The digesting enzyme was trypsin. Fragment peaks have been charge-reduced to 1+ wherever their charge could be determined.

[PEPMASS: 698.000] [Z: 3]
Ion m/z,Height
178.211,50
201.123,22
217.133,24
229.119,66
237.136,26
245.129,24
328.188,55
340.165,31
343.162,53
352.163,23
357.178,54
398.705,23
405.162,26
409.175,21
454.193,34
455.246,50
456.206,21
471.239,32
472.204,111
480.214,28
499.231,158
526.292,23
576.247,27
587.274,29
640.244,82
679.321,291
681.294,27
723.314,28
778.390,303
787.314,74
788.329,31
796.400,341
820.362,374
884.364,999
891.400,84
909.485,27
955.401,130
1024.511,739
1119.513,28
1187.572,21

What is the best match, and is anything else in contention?
- HVDFPTVLDLAPFC(+57.02)AM(+15.99)DK (0.99)

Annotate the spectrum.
[(201.123, "int(TV)"), (217.133, "int(FP-CO)"), (229.119, "int(LD)"), (237.136, "b2"), (245.129, "int(FP)"), (328.188, "int(VLD)"), (340.165, "b6-H2O(2+)"), (352.163, "b3"), (398.705, "b7(2+)"), (405.162, "int(PFC(+57.02))"), (409.175, "y3"), (455.246, "b8(2+)"), (471.239, "a4"), (480.214, "y4"), (499.231, "b4"), (526.292, "int(PTVLD)"), (576.247, "y5-CH4SO"), (640.244, "y5"), (679.321, "b6-H2O"), (723.314, "y6-CH4SO"), (778.390, "b7-H2O"), (787.314, "y6"), (796.400, "b7"), (820.362, "y7-CH4SO"), (884.364, "y7"), (891.400, "y8-CH4SO"), (909.485, "b8"), (955.401, "y8"), (1024.511, "b9"), (1119.513, "y10-CH4SO")]

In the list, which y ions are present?
y3, y4, y5, y6, y7 and y8.

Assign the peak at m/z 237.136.
Peak m/z 237.136 -> b2: the first 2 residues (HV), charge 1+.

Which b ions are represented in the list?
b2, b3, b4, b7, b8 and b9.

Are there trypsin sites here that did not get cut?
There are none.